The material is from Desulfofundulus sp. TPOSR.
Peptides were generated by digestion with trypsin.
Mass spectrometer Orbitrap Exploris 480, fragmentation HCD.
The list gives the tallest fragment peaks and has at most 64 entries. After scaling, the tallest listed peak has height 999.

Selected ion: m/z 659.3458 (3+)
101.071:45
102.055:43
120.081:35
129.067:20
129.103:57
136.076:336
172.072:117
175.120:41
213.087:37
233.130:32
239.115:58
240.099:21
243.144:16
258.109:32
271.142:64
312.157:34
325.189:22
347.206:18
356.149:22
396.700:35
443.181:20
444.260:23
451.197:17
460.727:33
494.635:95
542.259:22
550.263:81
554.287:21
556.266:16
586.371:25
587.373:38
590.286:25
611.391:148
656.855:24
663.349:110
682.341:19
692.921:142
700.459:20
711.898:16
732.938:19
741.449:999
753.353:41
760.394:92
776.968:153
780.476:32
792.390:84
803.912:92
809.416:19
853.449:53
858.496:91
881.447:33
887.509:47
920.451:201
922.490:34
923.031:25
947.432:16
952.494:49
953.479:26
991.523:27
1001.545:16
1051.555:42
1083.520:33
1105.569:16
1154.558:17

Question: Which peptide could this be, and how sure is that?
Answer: GNVVSPEEIVAKYGADTAR, 0.99

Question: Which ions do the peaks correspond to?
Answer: Imm-E 102.055 | Imm-Y 136.076 | b_2 172.072 | y_1 175.120 | a_3 243.144 | b_3 271.142 | y_3 347.206 | int(PEE) 356.149 | int(SPEE) 443.181 | b_6 554.287 | y_6 590.286 | y_7 753.353 | y_14^2 760.394 | y_15^2 803.912 | y_16^2 853.449 | y_8 881.447 | y_9 952.494 | y_10 1051.555

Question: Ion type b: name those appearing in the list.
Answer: b2, b3 and b6.

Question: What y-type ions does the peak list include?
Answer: y1, y3, y6, y7, y8, y9, y10, y14, y15 and y16.